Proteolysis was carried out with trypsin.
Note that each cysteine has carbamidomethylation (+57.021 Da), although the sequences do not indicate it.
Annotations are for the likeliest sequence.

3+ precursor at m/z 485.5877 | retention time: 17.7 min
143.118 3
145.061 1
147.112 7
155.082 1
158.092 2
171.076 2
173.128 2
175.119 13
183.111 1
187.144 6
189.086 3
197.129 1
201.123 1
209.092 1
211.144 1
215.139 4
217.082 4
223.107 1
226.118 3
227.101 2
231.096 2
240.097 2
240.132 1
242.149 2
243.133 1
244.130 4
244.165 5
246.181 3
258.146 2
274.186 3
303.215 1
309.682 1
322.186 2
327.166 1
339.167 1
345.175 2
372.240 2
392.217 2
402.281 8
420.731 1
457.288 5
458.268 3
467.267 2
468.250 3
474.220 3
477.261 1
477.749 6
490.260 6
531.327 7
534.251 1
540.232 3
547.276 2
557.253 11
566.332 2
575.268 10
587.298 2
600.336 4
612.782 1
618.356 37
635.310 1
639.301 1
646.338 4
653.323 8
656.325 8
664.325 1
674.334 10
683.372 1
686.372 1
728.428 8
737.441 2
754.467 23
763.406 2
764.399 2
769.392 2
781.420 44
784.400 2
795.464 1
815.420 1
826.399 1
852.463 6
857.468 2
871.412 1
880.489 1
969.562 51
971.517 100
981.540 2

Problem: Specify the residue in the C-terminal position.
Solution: Lysine, symbol K.

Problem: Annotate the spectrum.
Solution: 147.112 y1 +K, 303.215 y2 +R, 402.281 y3 +V, 531.327 y4 +E, 618.356 y5 +S, 309.682 y5^2, 781.420 y6 +Y, 880.489 y7 +V, 981.540 y8 +T, 244.130 b2 +KD, 345.175 b3 +T, 474.220 b4 +E, 575.268 b5 +T, 674.334 b6 +V, 763.406 y6-18, 764.399 y6-17, 547.276 y9-17^2, 226.118 b2-18, 227.101 b2-17, 327.166 b3-18, 557.253 b5-18, 656.325 b6-18, 646.338 a6

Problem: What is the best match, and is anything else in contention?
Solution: KDTETVYSEVRK
Confidence: confident, 99%

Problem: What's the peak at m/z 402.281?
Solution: Identity of m/z 402.281: y3 - the last 3 residues (VRK), charge 1+.